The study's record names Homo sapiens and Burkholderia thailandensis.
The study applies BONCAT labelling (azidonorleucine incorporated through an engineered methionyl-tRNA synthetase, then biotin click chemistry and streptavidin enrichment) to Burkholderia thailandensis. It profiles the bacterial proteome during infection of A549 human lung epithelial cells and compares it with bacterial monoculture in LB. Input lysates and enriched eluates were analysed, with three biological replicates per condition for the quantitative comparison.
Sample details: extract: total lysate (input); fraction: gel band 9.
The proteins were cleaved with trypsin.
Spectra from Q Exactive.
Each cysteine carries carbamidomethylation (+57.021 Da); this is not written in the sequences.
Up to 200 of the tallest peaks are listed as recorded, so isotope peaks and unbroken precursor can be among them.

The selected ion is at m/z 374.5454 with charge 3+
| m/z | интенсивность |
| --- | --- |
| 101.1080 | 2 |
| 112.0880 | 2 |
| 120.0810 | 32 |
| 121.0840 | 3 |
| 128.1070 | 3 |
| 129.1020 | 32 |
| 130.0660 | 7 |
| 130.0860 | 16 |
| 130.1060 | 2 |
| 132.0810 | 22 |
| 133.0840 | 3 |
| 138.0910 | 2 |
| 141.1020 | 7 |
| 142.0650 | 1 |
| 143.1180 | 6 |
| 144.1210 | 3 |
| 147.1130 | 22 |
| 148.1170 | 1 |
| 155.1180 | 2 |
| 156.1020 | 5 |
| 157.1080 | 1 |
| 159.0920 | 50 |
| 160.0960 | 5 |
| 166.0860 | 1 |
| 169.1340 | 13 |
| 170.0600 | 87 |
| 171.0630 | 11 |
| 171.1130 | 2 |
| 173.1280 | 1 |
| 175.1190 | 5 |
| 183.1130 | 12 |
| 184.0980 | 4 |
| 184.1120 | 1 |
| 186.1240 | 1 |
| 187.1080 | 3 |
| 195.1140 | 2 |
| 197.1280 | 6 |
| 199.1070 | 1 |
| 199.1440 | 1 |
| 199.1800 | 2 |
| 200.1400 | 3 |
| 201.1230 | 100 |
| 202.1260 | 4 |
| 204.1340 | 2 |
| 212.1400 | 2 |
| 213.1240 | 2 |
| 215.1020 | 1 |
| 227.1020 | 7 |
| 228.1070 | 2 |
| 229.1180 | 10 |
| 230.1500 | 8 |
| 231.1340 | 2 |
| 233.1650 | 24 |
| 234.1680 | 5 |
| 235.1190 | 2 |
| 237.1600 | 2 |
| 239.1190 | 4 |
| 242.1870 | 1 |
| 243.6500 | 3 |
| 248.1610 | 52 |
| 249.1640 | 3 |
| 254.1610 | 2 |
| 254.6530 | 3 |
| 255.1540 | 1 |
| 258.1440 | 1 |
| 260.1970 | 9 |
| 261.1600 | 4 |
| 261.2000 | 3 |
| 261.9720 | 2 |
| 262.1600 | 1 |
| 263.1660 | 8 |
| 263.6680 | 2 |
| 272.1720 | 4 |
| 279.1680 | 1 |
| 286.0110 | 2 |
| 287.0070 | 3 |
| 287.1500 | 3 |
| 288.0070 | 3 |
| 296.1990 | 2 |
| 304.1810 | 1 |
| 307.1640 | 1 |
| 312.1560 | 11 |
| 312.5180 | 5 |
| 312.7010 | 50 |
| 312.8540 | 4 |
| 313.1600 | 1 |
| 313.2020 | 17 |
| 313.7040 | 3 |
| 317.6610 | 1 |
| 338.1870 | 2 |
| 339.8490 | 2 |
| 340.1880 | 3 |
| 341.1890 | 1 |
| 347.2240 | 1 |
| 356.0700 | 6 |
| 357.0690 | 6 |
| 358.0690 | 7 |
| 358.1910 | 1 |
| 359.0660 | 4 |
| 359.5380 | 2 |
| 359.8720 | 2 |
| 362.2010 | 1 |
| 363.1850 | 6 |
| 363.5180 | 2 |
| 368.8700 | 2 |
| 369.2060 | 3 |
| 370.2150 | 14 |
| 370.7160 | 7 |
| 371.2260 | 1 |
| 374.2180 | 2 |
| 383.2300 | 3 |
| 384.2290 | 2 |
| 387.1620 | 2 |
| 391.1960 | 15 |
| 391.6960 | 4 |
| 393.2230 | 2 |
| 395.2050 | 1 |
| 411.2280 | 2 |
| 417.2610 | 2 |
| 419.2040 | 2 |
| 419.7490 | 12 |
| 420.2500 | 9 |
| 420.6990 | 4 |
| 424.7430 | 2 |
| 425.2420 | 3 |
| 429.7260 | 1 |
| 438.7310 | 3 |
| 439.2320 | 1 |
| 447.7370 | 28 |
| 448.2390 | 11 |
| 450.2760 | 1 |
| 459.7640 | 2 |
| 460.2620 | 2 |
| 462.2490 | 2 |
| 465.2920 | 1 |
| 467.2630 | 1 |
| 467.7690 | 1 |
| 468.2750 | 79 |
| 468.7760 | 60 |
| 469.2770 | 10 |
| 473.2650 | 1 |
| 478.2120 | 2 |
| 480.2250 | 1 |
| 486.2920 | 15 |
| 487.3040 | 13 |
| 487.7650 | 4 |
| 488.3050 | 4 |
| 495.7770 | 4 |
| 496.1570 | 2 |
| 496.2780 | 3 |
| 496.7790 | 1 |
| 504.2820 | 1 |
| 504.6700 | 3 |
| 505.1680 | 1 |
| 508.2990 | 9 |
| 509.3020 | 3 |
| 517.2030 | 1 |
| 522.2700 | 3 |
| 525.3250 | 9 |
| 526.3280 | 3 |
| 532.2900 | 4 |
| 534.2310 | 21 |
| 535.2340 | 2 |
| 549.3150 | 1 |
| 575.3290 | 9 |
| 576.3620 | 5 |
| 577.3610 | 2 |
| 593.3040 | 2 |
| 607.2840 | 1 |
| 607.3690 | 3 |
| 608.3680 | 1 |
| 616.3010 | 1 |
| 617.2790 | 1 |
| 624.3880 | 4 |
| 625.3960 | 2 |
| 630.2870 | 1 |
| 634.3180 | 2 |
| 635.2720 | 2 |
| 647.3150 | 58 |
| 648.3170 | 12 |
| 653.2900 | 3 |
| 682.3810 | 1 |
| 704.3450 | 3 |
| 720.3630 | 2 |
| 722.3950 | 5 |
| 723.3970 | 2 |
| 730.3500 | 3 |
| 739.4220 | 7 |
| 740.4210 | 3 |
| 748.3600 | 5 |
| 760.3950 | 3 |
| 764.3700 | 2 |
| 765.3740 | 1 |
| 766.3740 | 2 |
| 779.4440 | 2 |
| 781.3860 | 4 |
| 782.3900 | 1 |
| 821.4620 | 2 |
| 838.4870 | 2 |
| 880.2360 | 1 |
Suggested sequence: WPVDVPRPR
Probability correct: 0.99
Elemental formula: C52H80N16O12; Calculated mass: 1120.6142 Da; Error: +0.2 ppm; Cleavages seen: 7 of 8; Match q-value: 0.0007; Source protein: TonB-dependent siderophore receptor family protein (C7S16_0599, A0AAW9D3B9); Residues: 632-640; Precursor neutral mass: 1120.614 Da
Assigned peaks: y1 (175.1190); y2 (272.1720); y4 (525.3250); y4 2+ (263.1660); y5 2+ (312.7010); y6 (739.4220); y6 2+ (370.2150); y7 (838.4870); y7 2+ (419.7490); y8 2+ (468.2750); y8 3+ (312.5180); y1-H2O (157.1080); y2-H2O (254.1610); y4-NH3 (508.2990); y4-NH3 2+ (254.6530); y5-NH3 (607.3690); y6-NH3 (722.3950); y7-NH3 (821.4620); y8-NH3 2+ (459.7640); b4-H2O (480.2250); prec-NH3 3+ (368.8700); PVD internal (312.1560); immonium R-NH3 (112.0880); immonium W (159.0920); immonium W isotope (160.0960); y4-NH3 2+ isotope (255.1540); y4 2+ isotope (263.6680); y8 3+ isotope (312.8540); y5 2+ isotope (313.2020); y5 2+ 2nd isotope (313.7040); prec-NH3 3+ isotope (369.2060); y6 2+ isotope (370.7160); y7 2+ isotope (420.2500); y8 2+ isotope (468.7760); y8 2+ 2nd isotope (469.2770); y4-NH3 isotope (509.3020); y4 isotope (526.3280); y5-NH3 isotope (608.3680); y6-NH3 isotope (723.3970); y6 isotope (740.4210)